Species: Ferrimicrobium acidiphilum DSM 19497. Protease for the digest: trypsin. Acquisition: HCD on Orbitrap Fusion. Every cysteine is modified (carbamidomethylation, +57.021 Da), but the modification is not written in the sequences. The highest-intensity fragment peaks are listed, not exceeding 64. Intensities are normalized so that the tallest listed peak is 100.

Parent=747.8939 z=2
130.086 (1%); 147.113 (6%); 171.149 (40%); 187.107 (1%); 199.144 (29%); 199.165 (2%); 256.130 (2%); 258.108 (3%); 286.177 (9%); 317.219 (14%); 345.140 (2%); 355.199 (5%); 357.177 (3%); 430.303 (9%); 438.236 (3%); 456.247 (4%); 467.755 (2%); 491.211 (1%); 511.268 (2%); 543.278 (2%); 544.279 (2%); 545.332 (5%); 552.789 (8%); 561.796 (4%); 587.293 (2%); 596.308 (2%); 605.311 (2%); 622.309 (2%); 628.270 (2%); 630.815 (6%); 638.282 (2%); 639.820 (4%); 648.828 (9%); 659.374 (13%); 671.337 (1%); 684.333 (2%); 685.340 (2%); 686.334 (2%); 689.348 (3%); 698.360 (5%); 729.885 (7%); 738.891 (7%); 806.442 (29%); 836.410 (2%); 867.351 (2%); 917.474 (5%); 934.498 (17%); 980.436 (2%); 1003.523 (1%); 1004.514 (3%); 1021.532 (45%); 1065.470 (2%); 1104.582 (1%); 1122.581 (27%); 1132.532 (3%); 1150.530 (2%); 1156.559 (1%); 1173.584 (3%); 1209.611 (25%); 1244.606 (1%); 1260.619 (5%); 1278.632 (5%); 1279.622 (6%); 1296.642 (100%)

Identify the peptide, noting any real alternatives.
VVSSTSQFNDIGIK
Chance of being right: 99%
Other contenders: none close

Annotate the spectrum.
147.113 [y1+ +K]; 317.219 [y3+ +GI]; 430.303 [y4+ +I]; 545.332 [y5+ +D]; 659.374 [y6+ +N]; 806.442 [y7+ +F]; 934.498 [y8+ +Q]; 467.755 [y8++]; 1021.532 [y9+ +S]; 511.268 [y9++]; 1122.581 [y10+ +T]; 561.796 [y10++]; 1209.611 [y11+ +S]; 605.311 [y11++]; 1296.642 [y12+ +S]; 648.828 [y12++]; 698.360 [y13++ +V]; 199.144 [b2+ +VV]; 286.177 [b3+ +S]; 689.348 [b7+]; 836.410 [b8+ +F]; 130.086 [y1-NH3+]; 917.474 [y8-NH3+]; 1003.523 [y9-H2O+]; 1004.514 [y9-NH3+]; 1104.582 [y10-H2O+]; 552.789 [y10-H2O++]; 596.308 [y11-H2O++]; 1278.632 [y12-H2O+]; 1279.622 [y12-NH3+]; 639.820 [y12-H2O++]; 355.199 [b4-H2O+]; 456.247 [b5-H2O+]; 543.278 [b6-H2O+]; 671.337 [b7-H2O+]; 171.149 [a2+]; 738.891 [prec-H2O++]; 187.107 [internal VS]

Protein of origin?
Membrane transport protein mmpL8 (mmpL8, A0A0D8FY34), residues 124 to 137.

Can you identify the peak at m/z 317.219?
m/z 317.219 corresponds to y3+, i.e. the last 3 residues (GIK), charge 1+.

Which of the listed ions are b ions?
b2, b3, b7 and b8.